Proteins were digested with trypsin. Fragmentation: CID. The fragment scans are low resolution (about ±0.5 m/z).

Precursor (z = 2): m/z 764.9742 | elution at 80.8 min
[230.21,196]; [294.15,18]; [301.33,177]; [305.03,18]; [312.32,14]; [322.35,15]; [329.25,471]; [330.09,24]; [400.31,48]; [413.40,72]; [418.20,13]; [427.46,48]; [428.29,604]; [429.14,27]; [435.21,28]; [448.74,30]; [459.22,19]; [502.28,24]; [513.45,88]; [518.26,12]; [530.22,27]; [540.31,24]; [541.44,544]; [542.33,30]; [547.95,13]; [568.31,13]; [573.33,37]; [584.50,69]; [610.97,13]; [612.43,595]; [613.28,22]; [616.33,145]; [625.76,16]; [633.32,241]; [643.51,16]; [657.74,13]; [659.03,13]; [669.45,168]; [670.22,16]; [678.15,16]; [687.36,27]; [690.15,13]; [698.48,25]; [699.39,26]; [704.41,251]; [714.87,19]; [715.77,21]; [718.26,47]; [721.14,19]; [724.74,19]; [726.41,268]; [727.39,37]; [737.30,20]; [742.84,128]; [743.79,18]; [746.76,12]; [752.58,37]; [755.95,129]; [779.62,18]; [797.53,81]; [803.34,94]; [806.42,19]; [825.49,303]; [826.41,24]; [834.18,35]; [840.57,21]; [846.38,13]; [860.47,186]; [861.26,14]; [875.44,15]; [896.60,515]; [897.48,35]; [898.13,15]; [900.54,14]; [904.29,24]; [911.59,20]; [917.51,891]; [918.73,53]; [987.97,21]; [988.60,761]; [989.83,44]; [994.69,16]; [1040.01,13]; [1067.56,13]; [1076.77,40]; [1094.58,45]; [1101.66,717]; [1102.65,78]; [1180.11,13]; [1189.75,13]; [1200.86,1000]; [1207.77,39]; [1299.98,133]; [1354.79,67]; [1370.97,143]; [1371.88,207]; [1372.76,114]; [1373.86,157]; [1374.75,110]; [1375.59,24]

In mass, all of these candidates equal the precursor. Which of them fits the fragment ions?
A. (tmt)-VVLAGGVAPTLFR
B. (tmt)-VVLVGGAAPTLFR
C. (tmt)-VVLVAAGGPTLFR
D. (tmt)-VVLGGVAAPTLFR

A - (tmt)-VVLAGGVAPTLFR. Count of matched b and y ions: 22 for A, 15 for B, 14 for C and 15 for D.

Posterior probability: 0.99
What each peak is: 301.33 (a1); 329.25 (b1); 400.31 (a2); 428.29 (b2); 429.14 (b2 iso1); 435.21 (y3); 513.45 (a3); 541.44 (b3); 542.33 (b3 iso1); 584.50 (a4); 612.43 (b4); 613.28 (b4 iso1); 616.33 (y5-NH3); 633.32 (y5); 669.45 (b5); 687.36 (y6-NH3); 698.48 (a6); 704.41 (y6); 726.41 (b6); 727.39 (b6 iso1); 755.95 (precursor-H2O^2); 797.53 (a7); 803.34 (y7); 825.49 (b7); 826.41 (b7 iso1); 860.47 (y8); 896.60 (b8); 897.48 (b8 iso1); 917.51 (y9); 988.60 (y10); 1076.77 (b10-H2O); 1094.58 (b10); 1101.66 (y11); 1102.65 (y11 iso1); 1200.86 (y12); 1207.77 (b11); 1354.79 (b12)